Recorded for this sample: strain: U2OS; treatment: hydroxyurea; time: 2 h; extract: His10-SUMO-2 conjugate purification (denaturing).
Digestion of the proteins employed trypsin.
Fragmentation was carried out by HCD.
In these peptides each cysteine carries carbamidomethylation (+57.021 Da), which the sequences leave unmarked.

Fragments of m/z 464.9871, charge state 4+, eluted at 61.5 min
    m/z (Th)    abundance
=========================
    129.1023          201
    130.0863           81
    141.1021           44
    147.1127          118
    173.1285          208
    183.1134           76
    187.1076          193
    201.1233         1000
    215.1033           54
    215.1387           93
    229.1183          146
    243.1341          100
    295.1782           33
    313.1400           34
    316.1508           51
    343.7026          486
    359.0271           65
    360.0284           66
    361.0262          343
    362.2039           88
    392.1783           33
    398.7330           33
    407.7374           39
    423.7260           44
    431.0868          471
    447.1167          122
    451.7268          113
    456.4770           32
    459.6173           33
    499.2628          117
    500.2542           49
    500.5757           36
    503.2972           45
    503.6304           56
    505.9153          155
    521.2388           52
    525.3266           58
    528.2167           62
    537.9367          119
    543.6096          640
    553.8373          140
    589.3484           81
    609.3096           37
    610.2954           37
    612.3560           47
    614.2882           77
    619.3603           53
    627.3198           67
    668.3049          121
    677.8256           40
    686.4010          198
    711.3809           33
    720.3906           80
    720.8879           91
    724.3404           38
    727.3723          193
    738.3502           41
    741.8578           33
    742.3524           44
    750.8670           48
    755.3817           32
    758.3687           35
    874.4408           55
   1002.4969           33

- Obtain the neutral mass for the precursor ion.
  1855.919 Da, from (m/z − 1.00728) × 4.

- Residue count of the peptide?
  Residue count: 15.

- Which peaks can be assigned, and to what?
  147.1127 = y1 +K; 362.2039 = y3 +SQ; 499.2628 = y4 +H; 627.3198 = y5 +Q; 755.3817 = y6 +Q; 451.7268 = y7^2+ +F; 758.3687 = y12^2+; 505.9153 = y12^3+; 543.6096 = y13^3+ +L; 229.1183 = b2 +DL; 129.1023 = y1-18; 130.0863 = y1-17; 609.3096 = y5-18; 610.2954 = y5-17; 738.3502 = y6-17; 614.2882 = y10-18^2+; 201.1233 = a2

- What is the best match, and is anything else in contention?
  1. DLLNRVEDFQQHSQK - 0.99

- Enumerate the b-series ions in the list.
  b2.

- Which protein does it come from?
  Lysine-specific demethylase 5B (KDM5B, Q9UGL1), residues 864 to 878.

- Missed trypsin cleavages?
  1, after R5.